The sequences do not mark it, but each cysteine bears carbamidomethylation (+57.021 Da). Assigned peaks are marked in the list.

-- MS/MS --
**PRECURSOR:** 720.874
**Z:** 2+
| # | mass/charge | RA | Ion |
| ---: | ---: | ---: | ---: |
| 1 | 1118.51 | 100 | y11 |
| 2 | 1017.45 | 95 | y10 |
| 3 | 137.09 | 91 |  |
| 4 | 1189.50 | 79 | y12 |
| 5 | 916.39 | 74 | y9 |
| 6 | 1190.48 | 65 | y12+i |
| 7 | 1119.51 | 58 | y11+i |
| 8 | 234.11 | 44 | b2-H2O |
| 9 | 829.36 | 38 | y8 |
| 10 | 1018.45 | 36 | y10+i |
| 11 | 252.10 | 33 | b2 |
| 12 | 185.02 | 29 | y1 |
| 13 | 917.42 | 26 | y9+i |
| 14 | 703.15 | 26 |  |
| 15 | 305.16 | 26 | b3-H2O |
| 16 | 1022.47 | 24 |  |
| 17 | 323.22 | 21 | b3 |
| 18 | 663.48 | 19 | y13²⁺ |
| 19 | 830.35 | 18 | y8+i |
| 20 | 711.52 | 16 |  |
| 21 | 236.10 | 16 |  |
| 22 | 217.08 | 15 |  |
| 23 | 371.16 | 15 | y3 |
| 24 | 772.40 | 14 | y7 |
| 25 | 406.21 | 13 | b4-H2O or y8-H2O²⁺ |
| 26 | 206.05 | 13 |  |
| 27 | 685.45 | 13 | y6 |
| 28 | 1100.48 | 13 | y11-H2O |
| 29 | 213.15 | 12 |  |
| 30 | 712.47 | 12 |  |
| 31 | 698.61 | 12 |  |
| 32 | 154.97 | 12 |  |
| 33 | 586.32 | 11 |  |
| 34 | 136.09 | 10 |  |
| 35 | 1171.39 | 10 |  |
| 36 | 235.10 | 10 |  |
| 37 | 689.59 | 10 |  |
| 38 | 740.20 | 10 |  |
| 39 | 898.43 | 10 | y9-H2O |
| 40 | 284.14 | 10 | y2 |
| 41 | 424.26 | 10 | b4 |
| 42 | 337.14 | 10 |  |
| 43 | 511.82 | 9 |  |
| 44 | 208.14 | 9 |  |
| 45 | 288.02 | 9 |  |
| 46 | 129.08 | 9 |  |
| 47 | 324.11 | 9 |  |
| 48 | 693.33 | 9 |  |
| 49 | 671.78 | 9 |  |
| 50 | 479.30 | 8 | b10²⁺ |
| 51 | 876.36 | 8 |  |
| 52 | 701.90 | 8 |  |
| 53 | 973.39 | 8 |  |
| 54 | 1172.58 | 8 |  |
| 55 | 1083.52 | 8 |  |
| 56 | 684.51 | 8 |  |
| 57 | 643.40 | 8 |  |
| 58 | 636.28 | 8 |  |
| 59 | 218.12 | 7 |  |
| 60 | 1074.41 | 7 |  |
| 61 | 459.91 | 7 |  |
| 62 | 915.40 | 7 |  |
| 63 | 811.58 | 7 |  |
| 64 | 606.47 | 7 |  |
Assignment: DK[Label:13C(6)15N(2)]ATTSGSNSISVR[Label:13C(6)15N(4)] - 99%
Calculated monoisotopic mass: 1439.7335 Da | Source protein: Ankyrin repeat and LEM domain-containing protein 2 (ANKLE2, Q86XL3) | Species: Homo sapiens

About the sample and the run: The sample derives from Homo sapiens. The mass spectrometer used for acquisition was Orbitrap Fusion. Expect fragment mass errors of up to 0.5 m/z.